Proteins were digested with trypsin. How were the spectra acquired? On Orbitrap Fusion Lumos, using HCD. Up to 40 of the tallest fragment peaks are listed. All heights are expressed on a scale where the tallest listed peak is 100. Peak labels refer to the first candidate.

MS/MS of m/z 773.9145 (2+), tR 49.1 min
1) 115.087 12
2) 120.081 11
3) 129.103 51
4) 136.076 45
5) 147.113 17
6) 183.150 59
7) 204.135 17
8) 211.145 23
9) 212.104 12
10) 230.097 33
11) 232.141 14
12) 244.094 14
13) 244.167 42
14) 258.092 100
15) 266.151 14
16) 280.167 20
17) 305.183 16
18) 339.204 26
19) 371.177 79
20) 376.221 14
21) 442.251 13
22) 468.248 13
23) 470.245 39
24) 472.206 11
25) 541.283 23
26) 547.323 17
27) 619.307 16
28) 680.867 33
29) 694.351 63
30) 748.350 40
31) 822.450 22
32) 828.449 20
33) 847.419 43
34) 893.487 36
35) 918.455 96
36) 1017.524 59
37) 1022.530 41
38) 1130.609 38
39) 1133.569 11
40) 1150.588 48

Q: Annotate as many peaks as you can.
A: [(232.141, "y2 +GR"), (547.323, "y5 +TTL"), (822.450, "y7 +QF"), (893.487, "y8 +A"), (1022.530, "y9 +E"), (1150.588, "y10 +Q"), (680.867, "y12 2+ +PI"), (1133.569, "y10-NH3"), (266.151, "b3-H2O"), (120.081, "immonium F")]

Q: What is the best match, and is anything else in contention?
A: VSPIQEAQFTTLGR [high, 99%]
Looks chimeric with: GVPC(cam)LVAVEQDATGK/2 at m/z 772.39, with y1 147.113, y2 204.135, y3 305.183, y4 376.221, y6 619.307, y7 748.350, y8 847.419, y9 918.455, y10 1017.524, y11 1130.609